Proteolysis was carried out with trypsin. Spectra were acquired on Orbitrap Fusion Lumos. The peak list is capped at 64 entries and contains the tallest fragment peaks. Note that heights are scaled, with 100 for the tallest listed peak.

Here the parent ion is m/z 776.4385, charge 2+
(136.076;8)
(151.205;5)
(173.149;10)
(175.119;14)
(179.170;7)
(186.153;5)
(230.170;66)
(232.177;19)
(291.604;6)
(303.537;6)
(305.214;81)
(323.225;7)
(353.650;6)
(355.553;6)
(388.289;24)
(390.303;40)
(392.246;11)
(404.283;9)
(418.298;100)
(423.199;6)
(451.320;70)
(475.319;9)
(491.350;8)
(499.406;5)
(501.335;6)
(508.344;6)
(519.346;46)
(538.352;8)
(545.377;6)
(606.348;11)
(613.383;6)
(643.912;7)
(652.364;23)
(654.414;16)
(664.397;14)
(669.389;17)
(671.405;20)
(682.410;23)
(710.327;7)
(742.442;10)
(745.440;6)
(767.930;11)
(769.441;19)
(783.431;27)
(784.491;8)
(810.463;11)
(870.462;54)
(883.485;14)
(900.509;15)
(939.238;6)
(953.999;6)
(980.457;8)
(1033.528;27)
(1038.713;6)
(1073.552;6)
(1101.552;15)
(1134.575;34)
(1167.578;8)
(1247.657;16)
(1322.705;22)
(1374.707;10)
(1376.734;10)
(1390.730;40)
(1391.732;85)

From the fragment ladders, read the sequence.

In neutral form, the 2+ precursor at m/z 776.4385 has a mass of 1550.862 Da.

Reading from the C-terminal end, the y series starts at water plus a proton (19.018):
y1 451.320: +432.302 = K(+304.21)
y? 669.389: +218.069 = a mass that would fit A + M(+15.99), or M + S
y? 783.431: +114.042 = N
y? 870.462: +87.031 = S
y? 1033.528: +163.066 = Y
y? 1134.575: +101.047 = T
Last y ion to whole peptide (MH+): 417.29 = L/I with the terminal +304.21

The b-ion series, read from the N-terminus, with a start of 1.007 (one proton):
b1 418.298: +417.291 = L/I with the terminal +304.21
b2 519.346: +101.048 = T
b3 682.410: +163.064 = Y
b4 769.441: +87.031 = S
b5 883.485: +114.044 = N
b? 1101.552: +218.067 = a mass that would fit A + M(+15.99), or M + S
Interval from the last b ion to the full peptide (MH+ less H2O): 432.31 = K(+304.21)

From these steps alone: (+304.21)-LTYSN[218.067]K(+304.21). L = Leu or Ile.

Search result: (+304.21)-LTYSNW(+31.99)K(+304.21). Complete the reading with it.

Gap 218.067 -> W(+31.99) (218.069)
Total: 1550.859 Da calculated, 1550.862 Da from the precursor.

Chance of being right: 90%
Annotation: 136.076 -> imm. Y; 305.214 -> intact tag; 390.303 -> a1; 418.298 -> b1; 451.320 -> y1; 491.350 -> a2; 501.335 -> b2-H2O; 519.346 -> b2; 652.364 -> y2-NH3; 654.414 -> a3; 664.397 -> b3-H2O; 669.389 -> y2; 682.410 -> b3; 767.930 -> prec-NH3++; 769.441 -> b4; 783.431 -> y3; 870.462 -> y4; 883.485 -> b5; 1033.528 -> y5; 1073.552 -> a6; 1101.552 -> b6; 1134.575 -> y6